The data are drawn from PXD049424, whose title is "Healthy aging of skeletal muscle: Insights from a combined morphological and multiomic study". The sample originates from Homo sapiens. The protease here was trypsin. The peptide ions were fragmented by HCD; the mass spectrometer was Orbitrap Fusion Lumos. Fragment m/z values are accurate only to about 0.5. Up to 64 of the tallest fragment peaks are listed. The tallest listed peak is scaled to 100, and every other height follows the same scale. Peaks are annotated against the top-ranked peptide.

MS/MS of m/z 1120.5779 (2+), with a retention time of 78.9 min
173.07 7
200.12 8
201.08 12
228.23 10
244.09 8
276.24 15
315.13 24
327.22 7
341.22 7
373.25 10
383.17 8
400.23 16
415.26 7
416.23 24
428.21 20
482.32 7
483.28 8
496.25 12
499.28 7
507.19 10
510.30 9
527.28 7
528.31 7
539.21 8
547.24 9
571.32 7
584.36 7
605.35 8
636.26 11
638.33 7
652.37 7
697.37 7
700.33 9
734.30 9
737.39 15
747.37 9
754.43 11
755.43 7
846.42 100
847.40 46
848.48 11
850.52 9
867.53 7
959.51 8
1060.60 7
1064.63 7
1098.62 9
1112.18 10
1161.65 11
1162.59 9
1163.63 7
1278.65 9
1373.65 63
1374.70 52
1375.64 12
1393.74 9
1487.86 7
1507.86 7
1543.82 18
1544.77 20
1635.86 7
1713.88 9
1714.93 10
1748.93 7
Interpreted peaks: 276.24: y(2) +EK, 507.19: y(4) +CQ, 636.26: y(5) +E, 846.42: y(7) +PI, 959.51: y(8) +I, 1060.60: y(9) +T, 1161.65: y(10) +T, 1373.65: y(12) +PD, 1543.82: y(14) +GL, 1713.88: y(16) +GL, 201.08: b(2) +AE, 315.13: b(3) +N, 428.21: b(4) +I, 527.28: b(5) +V, 584.36: b(6) +G, 697.37: b(7) +L, 754.43: b(8) +G, 867.53: b(9) +L, 510.30: b(5)-NH3, 737.39: b(8)-NH3, 850.52: b(9)-NH3, 173.07: a(2), 400.23: a(4), 499.28: a(5), 755.43: b(8) isotope, 847.40: y(7) isotope, 1374.70: y(12) isotope, 1544.77: y(14) isotope, 1714.93: y(16) isotope
Shortlist: {"AENIVGLGLPDTTIPIECQEK": "99%"}
Modified residues: none; Chemical formula: C97H162N24O34S; Error: +0.3 ppm; Intensity explained: 64%; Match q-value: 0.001; Protein: Titin (TTN, Q8WZ42); Position in protein: 18411-18431; Precursor neutral mass: 2239.141 Da; Residues the ladder does not order: A1-E2, P10-D11, P15-I16, C18-Q19, E20-K21